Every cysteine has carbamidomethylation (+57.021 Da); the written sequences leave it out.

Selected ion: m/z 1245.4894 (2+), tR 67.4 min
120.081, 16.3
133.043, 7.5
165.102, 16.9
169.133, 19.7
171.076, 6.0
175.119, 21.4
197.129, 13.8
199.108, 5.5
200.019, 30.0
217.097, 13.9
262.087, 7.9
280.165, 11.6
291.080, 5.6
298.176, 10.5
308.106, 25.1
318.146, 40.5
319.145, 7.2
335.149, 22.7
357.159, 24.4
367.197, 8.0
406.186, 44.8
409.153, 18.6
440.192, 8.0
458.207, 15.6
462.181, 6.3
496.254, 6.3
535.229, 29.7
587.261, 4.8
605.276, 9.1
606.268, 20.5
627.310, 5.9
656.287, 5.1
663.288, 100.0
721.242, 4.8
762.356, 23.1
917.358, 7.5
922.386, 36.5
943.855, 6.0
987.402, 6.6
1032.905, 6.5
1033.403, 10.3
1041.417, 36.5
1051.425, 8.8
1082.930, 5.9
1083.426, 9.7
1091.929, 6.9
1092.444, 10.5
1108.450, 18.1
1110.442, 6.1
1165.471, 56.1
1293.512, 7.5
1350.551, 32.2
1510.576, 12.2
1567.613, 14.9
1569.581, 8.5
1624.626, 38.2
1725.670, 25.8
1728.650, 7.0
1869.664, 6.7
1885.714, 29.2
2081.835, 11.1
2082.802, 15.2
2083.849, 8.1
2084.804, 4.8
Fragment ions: 663.288 y(6), 1165.471 y(11), 406.186 y(3), 1624.626 y(16), 922.386 y(8), 1041.417 y(20)++, 1350.551 y(13), 535.229 y(4), 1885.714 y(18), 1725.670 y(17), 308.106 b(2), 357.159 PVC internal, 762.356 y(7), 335.149 y(2), 175.119 y(1), 606.268 y(5), 169.133 PV-CO internal, 409.153 b(3), 1108.450 y(10), 120.081 imm F, 458.207 CTPV internal, 1567.613 y(15), 197.129 PV internal, 1510.576 y(14), 280.165 TPV-H2O internal, 2081.835 y(20), 298.176 TPV internal, 1033.403 y(20)-NH3++ M+1, 1083.426 y(21)-NH3++, 605.276 b(5), 1051.425 y(9), 262.087 CT internal, 133.043 imm C(cam), 1032.905 y(20)-NH3++, 1082.930 y(21)-H2O++, 199.108 TP internal, 2084.804 b(20), 587.261 b(5)-H2O
Sequence: FCTPVCTGGCGQGGECVGAEACR
P(correct): 0.99
Close rivals: none in contention
PTMs: only the fixed ones | Calculated monoisotopic mass: 2488.9651 Da | Mass error: -0.3 ppm | Intensity explained: 76% | Bond coverage: 19 of 22 | Precursor neutral mass: 2488.964 Da

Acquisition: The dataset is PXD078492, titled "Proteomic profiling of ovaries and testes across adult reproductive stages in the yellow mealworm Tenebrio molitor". Species sampled: Tenebrio molitor. Conditions of this sample: material: ovary; time: 1 days post-eclosion. Peptides were produced with trypsin as the protease. Data were collected with HCD fragmentation on Q Exactive HF.